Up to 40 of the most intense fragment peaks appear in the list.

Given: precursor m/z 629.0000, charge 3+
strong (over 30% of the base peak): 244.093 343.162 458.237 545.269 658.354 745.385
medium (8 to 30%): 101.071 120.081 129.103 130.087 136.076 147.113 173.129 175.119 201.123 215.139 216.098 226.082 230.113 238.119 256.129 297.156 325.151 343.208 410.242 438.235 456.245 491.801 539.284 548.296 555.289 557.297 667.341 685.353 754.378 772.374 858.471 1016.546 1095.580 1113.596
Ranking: {"EIVLTQ(deam)SPGTLSLSPGER": 0.70, "EIVLTQSPGTLSLSPGER isolated at M+1": 0.20}
Deamidation and a 13C precursor both add about 1 Da.
Species: Homo sapiens
Neutral mass: 1883.978 Da
Ions assigned (first sequence): {"LS-CO internal": 173.129, "y1+": 175.119, "LS internal": 201.123, "a2+": 215.139, "PGT-H2O internal": 238.119, "PGT internal": 256.129, "SPGT internal": 343.162, "PGTLS internal": 456.245, "y4+": 458.237, "y5+": 545.269, "y11-H2O++": 548.296, "y11++": 557.297, "y6+": 658.354, "y7+": 745.385, "y8+": 858.471, "y10+": 1016.546, "y11-H2O+": 1095.580, "y11+": 1113.596}

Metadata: Source organism: Homo sapiens. Experimental condition: material: serum. Precursor fragmentation: HCD.